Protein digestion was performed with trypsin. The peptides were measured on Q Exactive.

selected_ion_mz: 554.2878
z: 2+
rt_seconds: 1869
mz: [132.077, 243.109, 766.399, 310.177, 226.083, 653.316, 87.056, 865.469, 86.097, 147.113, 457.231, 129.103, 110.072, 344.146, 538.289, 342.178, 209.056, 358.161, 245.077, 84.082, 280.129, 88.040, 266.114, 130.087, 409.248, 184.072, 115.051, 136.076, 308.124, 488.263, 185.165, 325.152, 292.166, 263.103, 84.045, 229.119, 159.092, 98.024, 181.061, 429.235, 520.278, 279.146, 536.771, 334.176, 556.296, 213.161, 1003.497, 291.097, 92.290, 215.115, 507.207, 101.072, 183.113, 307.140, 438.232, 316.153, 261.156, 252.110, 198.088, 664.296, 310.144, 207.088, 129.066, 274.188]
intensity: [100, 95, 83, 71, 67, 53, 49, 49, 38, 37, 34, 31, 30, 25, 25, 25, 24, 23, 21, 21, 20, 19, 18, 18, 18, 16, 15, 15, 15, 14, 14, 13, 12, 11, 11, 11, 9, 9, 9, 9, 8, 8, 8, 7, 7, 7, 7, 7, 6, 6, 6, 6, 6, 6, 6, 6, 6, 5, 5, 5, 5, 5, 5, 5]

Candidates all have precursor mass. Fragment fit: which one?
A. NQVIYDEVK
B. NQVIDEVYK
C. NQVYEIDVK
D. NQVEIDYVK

The answer is B.

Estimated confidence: high
Assignments: 84.05: Imm-E-H2O | 84.08: Imm-K-NH3 | 86.10: Imm-L/I | 87.06: a1 | 88.04: Imm-D | 101.07: Imm-Q | 129.10: y1-H2O | 130.09: y1-NH3 | 136.08: Imm-Y | 147.11: y1 | 185.17: int VI-CO | 213.16: int VI | 215.12: a2 | 226.08: b2-NH3 | 229.12: int ID | 243.11: b2 | 245.08: int DE | 292.17: y2-H2O | 310.18: y2 | 325.15: b3-NH3 | 342.18: b3 | 344.15: int DEV | 358.16: int IDE | 409.25: y3 | 438.23: b4-NH3 | 457.23: int VIDE | 488.26: y8-H2O 2+ | 507.21: int DEVY | 520.28: y4-H2O | 538.29: y4 | 653.32: y5 | 766.40: y6 | 865.47: y7